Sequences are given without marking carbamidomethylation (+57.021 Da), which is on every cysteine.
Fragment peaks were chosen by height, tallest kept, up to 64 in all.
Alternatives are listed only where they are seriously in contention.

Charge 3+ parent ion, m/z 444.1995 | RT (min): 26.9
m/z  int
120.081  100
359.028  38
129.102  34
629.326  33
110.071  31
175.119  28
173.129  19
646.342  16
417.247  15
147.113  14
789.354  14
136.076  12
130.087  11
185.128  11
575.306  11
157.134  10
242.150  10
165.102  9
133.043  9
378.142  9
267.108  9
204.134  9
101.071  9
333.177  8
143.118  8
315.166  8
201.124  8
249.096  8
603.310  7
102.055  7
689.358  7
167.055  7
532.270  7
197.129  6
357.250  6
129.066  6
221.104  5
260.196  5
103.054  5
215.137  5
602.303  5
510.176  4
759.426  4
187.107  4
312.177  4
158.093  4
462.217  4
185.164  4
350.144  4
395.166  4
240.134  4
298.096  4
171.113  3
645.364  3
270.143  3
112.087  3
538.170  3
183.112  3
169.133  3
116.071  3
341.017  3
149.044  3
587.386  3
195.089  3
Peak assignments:
ion	m/z
imm. Q	101.071
imm. E	102.055
imm. H	110.071
imm. R-NH3	112.087
imm. F	120.081
imm. C(cam)	133.043
y1-NH3	158.093
y1	175.119
y5++	315.166
QEH internal	395.166
y3	417.247
HCPD internal	510.176
y4	532.270
y5	629.326
y6	789.354
Interpretation: FQEHCPDLER 0.99
PTMs: only the fixed ones | Precursor mass error: -0.4 ppm | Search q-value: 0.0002 | Protein match: Periplakin (PPL, O60437) | Location: 690-699 | Observed mass: 1329.577 Da | Stretches of unproven order: F1-H4, L8-E9

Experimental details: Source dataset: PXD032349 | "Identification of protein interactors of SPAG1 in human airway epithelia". Taxonomy: Homo sapiens. Digestion of the proteins employed trypsin. The instrument in this experiment was Q Exactive HF; ions were fragmented by HCD.